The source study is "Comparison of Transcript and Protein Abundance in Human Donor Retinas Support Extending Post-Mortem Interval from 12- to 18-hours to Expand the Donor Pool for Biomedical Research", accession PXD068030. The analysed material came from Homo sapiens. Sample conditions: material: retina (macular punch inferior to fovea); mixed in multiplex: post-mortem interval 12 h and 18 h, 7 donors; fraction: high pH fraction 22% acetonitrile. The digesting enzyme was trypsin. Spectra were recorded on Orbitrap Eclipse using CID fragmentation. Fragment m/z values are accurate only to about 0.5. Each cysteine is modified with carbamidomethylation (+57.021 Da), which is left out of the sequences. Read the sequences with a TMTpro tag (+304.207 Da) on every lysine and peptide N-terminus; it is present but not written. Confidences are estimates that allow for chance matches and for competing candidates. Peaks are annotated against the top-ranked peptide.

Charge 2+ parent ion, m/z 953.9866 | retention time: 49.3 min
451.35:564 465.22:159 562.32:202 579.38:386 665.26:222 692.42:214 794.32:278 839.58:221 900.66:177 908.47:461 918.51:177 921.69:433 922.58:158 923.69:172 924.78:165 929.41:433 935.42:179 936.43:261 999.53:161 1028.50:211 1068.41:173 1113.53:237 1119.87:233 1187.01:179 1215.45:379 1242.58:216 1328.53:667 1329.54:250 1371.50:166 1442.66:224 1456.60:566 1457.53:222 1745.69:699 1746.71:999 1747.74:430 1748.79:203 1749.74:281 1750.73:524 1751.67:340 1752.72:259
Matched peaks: 451.35: y1; 465.22: b1; 562.32: y2-17; 579.38: y2; 665.26: b3; 692.42: y3; 794.32: b4; 839.58: y4; 908.47: b5; 999.53: y5; 1068.41: b6; 1113.53: y6; 1215.45: b7; 1242.58: y7; 1328.53: b8; 1329.54: b8+i; 1371.50: y8; 1442.66: y9; 1456.60: b9; 1457.53: b9+i
Proposed peptides:
  CAEENCFIQK (0.99)
Mods: only the fixed ones
Precursor error: +0.7 ppm
Intensity explained: 48%
Bond coverage: 9 of 9
From protein: Complement C3 (C3, P01024)
Residues: 1513-1522
Observed mass: 1905.959 Da
Order not fixed by the main ion series: none